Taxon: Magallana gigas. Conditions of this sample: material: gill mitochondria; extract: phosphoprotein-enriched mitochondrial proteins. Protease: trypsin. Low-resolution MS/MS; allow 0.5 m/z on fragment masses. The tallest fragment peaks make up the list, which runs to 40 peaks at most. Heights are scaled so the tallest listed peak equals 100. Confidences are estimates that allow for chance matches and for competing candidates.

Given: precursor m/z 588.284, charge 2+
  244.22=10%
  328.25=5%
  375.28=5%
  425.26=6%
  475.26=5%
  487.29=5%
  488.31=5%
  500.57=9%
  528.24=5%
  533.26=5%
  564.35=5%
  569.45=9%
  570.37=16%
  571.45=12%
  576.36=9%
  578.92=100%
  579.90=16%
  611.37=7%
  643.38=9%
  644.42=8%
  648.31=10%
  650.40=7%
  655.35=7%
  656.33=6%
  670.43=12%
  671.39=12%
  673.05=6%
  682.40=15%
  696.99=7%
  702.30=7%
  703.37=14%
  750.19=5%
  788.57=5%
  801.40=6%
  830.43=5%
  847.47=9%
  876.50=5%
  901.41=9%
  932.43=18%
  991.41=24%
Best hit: AIDDLDSAMPK (almost certain, 99%)
Calculated mass: 1174.5540 Da
Order not shown by the fragments: A1-I2, D4-L5, S7-A8, P10-K11
Annotation:
- y2, 244.22
- y3, 375.28
- y9-H2O 2+, 487.29
- b5, 528.24
- y5, 533.26
- p-H2O 2+, 578.92
- b6, 643.38
- y6, 648.31
- a7, 702.30
- b8, 801.40
- y8, 876.50
- b9, 932.43
- y9, 991.41